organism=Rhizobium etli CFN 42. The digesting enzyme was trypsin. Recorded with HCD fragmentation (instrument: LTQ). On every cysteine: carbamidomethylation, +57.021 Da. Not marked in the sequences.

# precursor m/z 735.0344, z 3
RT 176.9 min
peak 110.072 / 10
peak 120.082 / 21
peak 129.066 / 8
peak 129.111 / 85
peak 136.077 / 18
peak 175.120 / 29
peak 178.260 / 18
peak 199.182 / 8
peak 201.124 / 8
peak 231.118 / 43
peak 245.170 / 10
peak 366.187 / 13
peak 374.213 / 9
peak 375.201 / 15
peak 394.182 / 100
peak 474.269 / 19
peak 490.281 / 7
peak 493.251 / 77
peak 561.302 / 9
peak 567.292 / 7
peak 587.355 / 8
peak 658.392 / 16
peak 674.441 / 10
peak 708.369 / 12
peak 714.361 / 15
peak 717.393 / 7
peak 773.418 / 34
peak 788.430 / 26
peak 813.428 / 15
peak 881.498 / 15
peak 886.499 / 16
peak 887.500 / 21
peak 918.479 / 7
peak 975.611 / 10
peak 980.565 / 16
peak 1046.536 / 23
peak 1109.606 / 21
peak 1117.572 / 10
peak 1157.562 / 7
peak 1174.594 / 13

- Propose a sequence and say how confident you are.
  TGHATVFVSEGACLDAIVAER - 99%

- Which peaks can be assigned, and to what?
  110.072 [imm(H)], 120.082 [imm(F)], 175.120 [y1+], 375.201 [y3+], 474.269 [y4+], 567.292 [b6+], 587.355 [y5+], 658.392 [y6+], 714.361 [b7+], 773.418 [y7+], 813.428 [b8+], 886.499 [y8+], 1046.536 [y9+], 1117.572 [y10+], 1157.562 [b12+], 1174.594 [y11+]

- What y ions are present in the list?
  y1, y3, y4, y5, y6, y7, y8, y9, y10 and y11.

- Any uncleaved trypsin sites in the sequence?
  The peptide contains none.